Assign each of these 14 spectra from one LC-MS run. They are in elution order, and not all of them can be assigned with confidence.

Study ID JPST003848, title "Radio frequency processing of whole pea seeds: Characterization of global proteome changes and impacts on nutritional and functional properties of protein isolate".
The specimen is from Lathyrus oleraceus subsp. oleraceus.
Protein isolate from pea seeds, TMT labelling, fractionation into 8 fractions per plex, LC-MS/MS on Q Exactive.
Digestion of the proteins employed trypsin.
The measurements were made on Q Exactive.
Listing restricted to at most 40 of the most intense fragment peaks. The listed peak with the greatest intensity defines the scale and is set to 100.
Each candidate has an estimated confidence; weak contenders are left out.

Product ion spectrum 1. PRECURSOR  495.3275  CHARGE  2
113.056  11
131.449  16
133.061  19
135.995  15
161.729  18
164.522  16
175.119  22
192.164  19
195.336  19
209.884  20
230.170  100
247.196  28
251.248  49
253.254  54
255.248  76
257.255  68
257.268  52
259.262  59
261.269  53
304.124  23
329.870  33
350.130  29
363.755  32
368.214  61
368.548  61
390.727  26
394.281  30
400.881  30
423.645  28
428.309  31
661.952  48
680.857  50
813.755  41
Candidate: no peptide assigned
Observed mass: 988.640 Da

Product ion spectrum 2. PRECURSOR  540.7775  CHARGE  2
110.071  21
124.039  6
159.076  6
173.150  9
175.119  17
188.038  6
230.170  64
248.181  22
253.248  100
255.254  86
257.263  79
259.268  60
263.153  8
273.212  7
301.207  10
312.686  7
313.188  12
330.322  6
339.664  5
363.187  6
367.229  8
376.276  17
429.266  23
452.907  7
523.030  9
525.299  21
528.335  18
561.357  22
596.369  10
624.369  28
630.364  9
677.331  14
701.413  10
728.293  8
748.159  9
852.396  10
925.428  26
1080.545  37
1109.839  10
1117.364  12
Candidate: [+229.1629]-AQVC[+45.9877]TQR, likely, 75% or something unlisted, unlikely, 25%
Observed mass: 1079.540 Da
Peak assignments: y1 = 175.119, tag ion = 230.170, a1 = 273.212, b1 = 301.207, b2 = 429.266, b3 = 528.335, b4 = 677.331, parent = 1080.545

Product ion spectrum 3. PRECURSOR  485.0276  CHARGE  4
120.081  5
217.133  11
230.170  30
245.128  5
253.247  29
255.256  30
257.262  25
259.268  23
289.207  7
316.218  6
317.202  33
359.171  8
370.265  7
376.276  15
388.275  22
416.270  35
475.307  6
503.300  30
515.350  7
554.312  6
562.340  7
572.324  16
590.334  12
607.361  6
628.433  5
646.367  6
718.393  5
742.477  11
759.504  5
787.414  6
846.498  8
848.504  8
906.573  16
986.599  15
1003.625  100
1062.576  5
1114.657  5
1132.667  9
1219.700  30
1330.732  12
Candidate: [TMT6plex]-GIGSSMLK[TMT6plex]DTVNTR, possible, 60% or something unlisted, possible, 40%
Observed mass: 1936.081 Da
Peak assignments: tag ion = 230.170, y5-H2O = 572.324, y5 = 590.334, parent+++ = 646.367, b9-NH3 = 1330.732

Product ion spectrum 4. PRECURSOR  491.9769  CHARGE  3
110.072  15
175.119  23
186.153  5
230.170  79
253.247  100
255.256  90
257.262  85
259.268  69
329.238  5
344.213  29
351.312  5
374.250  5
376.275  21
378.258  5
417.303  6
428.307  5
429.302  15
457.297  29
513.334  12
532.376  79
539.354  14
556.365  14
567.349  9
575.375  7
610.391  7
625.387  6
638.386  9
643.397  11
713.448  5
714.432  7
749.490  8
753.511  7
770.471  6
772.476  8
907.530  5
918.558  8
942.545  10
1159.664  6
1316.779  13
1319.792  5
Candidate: [TMT6plex]-NLVSGDLLGK[TMT6plex], likely, 65% or something unlisted, unlikely, 35%
Observed mass: 1472.909 Da
Peak assignments: tag ion = 230.170, b1 = 344.213, y1 = 376.275, a2 = 429.302, b2 = 457.297, b3 = 556.365, b4-H2O = 625.387, b4 = 643.397

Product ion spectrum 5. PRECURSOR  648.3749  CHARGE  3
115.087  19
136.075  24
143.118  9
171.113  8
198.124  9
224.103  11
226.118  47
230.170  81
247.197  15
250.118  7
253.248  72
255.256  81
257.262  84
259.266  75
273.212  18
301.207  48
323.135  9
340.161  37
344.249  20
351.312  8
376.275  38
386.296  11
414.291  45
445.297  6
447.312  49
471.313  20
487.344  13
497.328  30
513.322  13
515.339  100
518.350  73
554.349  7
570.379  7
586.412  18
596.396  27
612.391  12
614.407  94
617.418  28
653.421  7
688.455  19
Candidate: no reliable match
Observed mass: 1942.103 Da

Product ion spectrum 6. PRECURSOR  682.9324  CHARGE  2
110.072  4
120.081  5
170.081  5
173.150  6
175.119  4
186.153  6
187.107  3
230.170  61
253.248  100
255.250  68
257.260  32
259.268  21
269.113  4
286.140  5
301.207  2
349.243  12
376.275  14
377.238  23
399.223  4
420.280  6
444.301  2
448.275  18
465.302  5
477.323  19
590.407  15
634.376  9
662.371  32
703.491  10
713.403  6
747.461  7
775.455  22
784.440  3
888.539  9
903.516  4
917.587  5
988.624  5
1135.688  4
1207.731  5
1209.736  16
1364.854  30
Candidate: [TMT6plex]-ALLDFVTK[TMT6plex], unlikely, 30% or [TMT6plex]-PFSITITK[TMT6plex], unlikely, 10% or something unlisted, possible, 60%
Another sequence also explains some of the peaks.
Observed mass: 1363.850 Da
Peak assignments (first sequence): Imm-F = 120.081, tag ion = 230.170, b1 = 301.207, y1 = 376.275, y2 = 477.323, b6 = 888.539, parent = 1364.854

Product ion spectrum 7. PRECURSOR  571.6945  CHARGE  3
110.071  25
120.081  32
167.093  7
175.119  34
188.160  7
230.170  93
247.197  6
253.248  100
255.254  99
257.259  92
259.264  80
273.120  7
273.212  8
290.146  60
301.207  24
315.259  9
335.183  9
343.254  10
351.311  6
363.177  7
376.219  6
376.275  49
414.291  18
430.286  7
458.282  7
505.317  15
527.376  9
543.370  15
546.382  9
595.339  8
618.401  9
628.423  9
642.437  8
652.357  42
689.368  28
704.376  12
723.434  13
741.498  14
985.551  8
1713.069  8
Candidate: [TMT6plex]-LDHGVLLVGFGK[TMT6plex], possible, 40% or something unlisted, possible, 60%
Observed mass: 1712.062 Da
Peak assignments: Imm-H = 110.071, Imm-F = 120.081, tag ion = 230.170, a1 = 315.259, b1 = 343.254, b5++ = 376.219, y1 = 376.275, a2 = 430.286, b2 = 458.282, b3 = 595.339, b4 = 652.357

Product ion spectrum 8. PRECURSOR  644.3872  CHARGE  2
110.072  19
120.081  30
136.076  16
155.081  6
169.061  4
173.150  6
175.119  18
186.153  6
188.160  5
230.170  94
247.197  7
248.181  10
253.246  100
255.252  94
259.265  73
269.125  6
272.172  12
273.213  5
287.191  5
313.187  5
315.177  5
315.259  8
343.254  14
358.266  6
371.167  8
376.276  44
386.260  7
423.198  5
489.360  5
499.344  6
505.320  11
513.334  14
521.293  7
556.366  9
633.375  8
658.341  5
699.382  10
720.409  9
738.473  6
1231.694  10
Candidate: no confident match
Observed mass: 1286.760 Da

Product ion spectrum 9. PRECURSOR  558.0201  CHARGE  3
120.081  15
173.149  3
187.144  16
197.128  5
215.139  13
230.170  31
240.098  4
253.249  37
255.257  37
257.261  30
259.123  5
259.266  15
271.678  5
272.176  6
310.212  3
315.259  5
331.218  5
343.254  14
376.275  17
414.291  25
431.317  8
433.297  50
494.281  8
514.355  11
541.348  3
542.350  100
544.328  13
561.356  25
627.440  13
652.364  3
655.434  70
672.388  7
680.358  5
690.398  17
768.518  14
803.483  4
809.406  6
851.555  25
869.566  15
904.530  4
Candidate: [TMT6plex]-LAQLITLEQGK[TMT6plex], probable, 90%
Mods: a TMT 6/10/11-plex tag on the N-terminus and a TMT 6/10/11-plex tag on K11
Mass error: +2.9 ppm
Observed mass: 1671.038 Da
Order taken from the database: none
Peak assignments: IT-CO internal = 187.144, IT-H2O internal = 197.128, IT internal = 215.139, tag ion = 230.170, a1 = 315.259, b1 = 343.254, y1 = 376.275, b2 = 414.291, y2 = 433.297, a3 = 514.355, b3 = 542.350, y3-NH3 = 544.328, y3 = 561.356, a4 = 627.440, b4 = 655.434, y4-H2O = 672.388, y4 = 690.398, b5 = 768.518, y5 = 803.483, b6-H2O = 851.555, b6 = 869.566, y6 = 904.530

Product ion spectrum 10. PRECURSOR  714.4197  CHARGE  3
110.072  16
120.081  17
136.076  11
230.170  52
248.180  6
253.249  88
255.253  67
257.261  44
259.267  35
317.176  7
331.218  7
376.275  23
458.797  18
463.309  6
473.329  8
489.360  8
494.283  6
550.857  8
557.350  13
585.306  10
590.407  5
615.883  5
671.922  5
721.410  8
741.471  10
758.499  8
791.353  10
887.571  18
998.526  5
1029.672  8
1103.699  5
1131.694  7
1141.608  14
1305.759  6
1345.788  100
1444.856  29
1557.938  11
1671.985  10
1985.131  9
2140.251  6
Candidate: [TMT6plex]-VHRSANMTVIWALGK[TMT6plex], possible, 45% or [TMT6plex]-SVAETASYAGEK[TMT6plex]IK[TMT6plex], unlikely, 15% or something unlisted, possible, 40%
Another sequence also explains some of the peaks.
Observed mass: 2140.237 Da
Peak assignments (first sequence): Imm-H = 110.072, tag ion = 230.170, y1 = 376.275, y6++ = 458.797

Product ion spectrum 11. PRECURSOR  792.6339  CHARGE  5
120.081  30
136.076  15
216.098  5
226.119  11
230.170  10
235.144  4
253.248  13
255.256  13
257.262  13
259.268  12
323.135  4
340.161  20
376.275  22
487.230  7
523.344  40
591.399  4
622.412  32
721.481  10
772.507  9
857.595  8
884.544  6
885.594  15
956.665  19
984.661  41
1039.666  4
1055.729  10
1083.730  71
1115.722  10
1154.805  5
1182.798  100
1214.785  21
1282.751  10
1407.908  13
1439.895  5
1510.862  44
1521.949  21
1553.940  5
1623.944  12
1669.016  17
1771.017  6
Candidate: not identified
Observed mass: 3958.133 Da

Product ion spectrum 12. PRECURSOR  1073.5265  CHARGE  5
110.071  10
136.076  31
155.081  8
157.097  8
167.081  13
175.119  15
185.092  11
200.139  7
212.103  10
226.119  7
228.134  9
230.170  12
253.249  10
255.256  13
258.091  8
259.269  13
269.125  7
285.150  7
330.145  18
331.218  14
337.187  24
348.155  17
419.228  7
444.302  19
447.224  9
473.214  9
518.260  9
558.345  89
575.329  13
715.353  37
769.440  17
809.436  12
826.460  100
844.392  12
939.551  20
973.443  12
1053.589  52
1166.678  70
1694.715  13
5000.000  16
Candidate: unidentified
Observed mass: 5362.596 Da

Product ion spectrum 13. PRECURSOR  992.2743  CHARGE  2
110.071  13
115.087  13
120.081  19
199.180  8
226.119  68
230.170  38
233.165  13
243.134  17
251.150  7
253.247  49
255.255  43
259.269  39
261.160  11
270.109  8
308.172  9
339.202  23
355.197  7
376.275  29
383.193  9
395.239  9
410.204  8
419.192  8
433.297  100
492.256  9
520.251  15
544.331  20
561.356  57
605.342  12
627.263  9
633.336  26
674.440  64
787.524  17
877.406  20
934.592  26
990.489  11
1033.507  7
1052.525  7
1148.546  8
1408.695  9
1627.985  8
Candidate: not identified
Observed mass: 1982.534 Da

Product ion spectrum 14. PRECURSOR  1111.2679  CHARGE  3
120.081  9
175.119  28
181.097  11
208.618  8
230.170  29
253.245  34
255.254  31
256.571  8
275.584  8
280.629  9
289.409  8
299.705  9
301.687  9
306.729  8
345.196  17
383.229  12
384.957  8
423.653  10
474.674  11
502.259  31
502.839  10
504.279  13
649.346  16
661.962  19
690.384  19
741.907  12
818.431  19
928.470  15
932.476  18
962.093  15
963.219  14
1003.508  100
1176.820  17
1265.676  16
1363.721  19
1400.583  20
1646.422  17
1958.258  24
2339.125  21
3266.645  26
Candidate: [TMT6plex]-MSLQENAPTLAVVGVTGAVGQEFLSVLSER, possible, 60% or something unlisted, possible, 40%
Observed mass: 3330.782 Da
Peak assignments: Imm-F = 120.081, y1 = 175.119, tag ion = 230.170, APTL internal = 383.229, y4 = 504.279, y6 = 690.384, b5 = 818.431, b6 = 932.476, b7 = 1003.508, y12 = 1363.721